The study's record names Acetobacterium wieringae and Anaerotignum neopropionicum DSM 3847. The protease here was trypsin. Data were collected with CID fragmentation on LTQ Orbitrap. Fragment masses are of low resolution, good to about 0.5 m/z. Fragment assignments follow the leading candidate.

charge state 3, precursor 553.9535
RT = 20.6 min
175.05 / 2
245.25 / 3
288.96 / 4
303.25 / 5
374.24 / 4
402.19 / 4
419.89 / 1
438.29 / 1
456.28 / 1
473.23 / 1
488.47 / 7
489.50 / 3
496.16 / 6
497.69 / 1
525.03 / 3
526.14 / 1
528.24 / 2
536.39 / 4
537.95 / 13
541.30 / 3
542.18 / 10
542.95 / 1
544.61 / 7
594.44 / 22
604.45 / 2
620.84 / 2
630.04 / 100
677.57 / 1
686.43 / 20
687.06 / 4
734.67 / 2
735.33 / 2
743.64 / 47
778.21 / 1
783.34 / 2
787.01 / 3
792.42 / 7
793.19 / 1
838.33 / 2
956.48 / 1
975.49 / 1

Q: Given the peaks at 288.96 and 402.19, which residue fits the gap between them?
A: Gap of 113.23 observed, consistent with residue mass 113.08 for leucine or isoleucine (L/I).

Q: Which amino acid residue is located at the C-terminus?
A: Arginine [R].

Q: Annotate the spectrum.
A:
| m/z | ion |
|---|---|
| 245.25 | y4(2+) |
| 288.96 | b3 |
| 303.25 | y2 |
| 374.24 | a4 |
| 402.19 | b4 |
| 488.47 | y8(2+) |
| 525.03 | y14(3+) |
| 537.95 | y9(2+) |
| 594.44 | y10(2+) |
| 630.04 | y11(2+) |
| 686.43 | y12(2+) |
| 743.64 | y13(2+) or b14(2+) |
| 787.01 | y14(2+) |
| 975.49 | y8 |

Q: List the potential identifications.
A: {"SSNIALVHYADGEKR": "confident"}

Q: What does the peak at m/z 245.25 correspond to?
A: What appears at m/z 245.25 is y4(2+), namely the last 4 residues (GEKR), charge 2+.

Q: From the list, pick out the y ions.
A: y2, y4, y8, y9, y10, y11, y12 and y14.

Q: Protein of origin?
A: Large ribosomal subunit protein uL2 (rplB, A0A1F2PKA0, Acetobacterium wieringae), residues 88 to 102.